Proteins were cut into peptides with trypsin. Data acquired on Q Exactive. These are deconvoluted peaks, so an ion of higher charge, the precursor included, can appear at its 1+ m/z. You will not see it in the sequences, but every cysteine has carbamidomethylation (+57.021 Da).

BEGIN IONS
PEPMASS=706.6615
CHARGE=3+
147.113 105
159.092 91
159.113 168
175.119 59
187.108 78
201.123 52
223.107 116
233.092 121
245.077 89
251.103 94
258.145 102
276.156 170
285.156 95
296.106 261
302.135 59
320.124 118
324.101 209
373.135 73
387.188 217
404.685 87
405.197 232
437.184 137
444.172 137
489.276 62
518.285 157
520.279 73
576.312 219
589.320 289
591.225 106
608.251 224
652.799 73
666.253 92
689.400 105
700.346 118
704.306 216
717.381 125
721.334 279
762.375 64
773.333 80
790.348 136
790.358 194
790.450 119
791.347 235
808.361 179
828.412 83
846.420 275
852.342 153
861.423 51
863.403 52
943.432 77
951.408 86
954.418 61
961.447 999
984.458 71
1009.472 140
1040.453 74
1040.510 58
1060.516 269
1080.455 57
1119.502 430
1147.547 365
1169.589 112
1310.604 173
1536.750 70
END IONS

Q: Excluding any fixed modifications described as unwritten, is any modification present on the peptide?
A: No.

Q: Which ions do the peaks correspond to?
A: 147.113 -> y1, 276.156 -> y2, 405.197 -> y3, 518.285 -> y4, 589.320 -> y5, 717.381 -> y6, 846.420 -> y7, 961.447 -> y8, 1060.516 -> y9, 1147.547 -> y10, 1310.604 -> y11, 324.101 -> b2, 437.184 -> b3, 608.251 -> b5, 721.334 -> b6, 808.361 -> b7, 258.145 -> y2-H2O, 387.188 -> y3-H2O, 700.346 -> y6-NH3, 828.412 -> y7-H2O, 943.432 -> y8-H2O, 591.225 -> b5-NH3, 704.306 -> b6-NH3, 790.358 -> b7-H2O, 1040.453 -> b9-H2O, 296.106 -> a2, 159.113 -> internal-SV-CO, 187.108 -> internal-SV, 201.123 -> internal-LS, 223.107 -> internal-SY-CO, 233.092 -> internal-SY-H2O, 245.077 -> internal-DE, 251.103 -> internal-SY, 285.156 -> internal-IGN, 302.135 -> internal-SVD, 373.135 -> internal-DEQ, 444.172 -> internal-DEQA

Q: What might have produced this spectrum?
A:
1. CYIGNLSYSVDEQALEEK 99%

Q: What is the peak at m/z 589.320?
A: m/z 589.320 represents y5, namely the last 5 residues (ALEEK), charge 1+.

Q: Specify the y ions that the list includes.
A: y1, y2, y3, y4, y5, y6, y7, y8, y9, y10 and y11.

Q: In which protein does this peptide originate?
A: RRM domain-containing protein (NEMVEDRAFT_v1g246169, A7SMA3), residues 114 to 131; number of other genes with the same peptide: 2.

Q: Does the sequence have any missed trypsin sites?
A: No site was missed.